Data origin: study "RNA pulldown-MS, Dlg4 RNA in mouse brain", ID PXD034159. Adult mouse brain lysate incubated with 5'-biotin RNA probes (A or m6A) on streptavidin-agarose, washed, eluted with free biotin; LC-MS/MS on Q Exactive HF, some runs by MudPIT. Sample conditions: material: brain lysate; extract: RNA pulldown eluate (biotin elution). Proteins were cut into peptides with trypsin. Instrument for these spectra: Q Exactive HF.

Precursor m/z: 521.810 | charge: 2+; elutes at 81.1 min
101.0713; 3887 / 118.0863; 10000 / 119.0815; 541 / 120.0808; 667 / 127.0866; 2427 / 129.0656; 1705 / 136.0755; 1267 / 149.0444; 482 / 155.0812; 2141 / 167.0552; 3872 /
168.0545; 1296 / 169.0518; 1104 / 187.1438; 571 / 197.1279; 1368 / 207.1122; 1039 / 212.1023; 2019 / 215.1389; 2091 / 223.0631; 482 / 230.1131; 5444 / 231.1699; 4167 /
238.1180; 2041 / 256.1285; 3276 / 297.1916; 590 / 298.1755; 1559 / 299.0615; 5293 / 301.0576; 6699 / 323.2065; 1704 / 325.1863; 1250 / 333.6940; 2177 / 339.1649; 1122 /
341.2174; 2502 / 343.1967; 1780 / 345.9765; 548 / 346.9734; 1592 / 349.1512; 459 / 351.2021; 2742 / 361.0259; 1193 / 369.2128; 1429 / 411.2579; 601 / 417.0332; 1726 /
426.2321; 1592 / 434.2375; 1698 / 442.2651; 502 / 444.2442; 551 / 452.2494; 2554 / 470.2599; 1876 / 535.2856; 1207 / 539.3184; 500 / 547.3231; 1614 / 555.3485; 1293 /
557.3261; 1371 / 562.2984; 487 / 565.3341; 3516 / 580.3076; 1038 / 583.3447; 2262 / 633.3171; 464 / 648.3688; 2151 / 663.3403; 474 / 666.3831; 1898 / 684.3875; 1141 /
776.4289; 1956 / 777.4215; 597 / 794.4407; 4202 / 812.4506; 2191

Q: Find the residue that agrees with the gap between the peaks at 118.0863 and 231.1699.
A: The residue matching the gap of 113.0836 is leucine or isoleucine (L/I), residue mass 113.0841.

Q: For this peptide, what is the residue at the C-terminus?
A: Valine (V).

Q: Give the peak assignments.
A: [(118.0863, "y1 +V"), (231.1699, "y2 +I"), (155.0812, "b2 +GP"), (256.1285, "b3 +T"), (369.2128, "b4 +I"), (470.2599, "b5 +T"), (583.3447, "b6 +L"), (684.3875, "b7 +T"), (812.4506, "b8 +Q"), (341.2174, "y3-H2O"), (442.2651, "y4-H2O"), (555.3485, "y5-H2O"), (238.1180, "b3-H2O"), (351.2021, "b4-H2O"), (452.2494, "b5-H2O"), (565.3341, "b6-H2O"), (666.3831, "b7-H2O"), (794.4407, "b8-H2O"), (127.0866, "a2"), (187.1438, "internal TI-CO"), (197.1279, "internal TI-H2O"), (212.1023, "internal TQ-H2O"), (215.1389, "internal TI"), (230.1131, "internal TQ"), (325.1863, "internal LTQ-H2O"), (343.1967, "internal LTQ"), (444.2442, "internal TLTQ"), (101.0713, "imm. Q")]

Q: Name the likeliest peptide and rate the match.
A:
1. GPTITLTQIV, 0.99

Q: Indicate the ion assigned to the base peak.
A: That's y1 at m/z 118.0863, in other words the last residue (V), charge 1+.

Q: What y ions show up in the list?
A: y1 and y2.

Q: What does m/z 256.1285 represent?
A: The identity of the m/z 256.1285 peak is b3: the first 3 residues (GPT), charge 1+.

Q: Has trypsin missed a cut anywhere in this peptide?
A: No site was missed.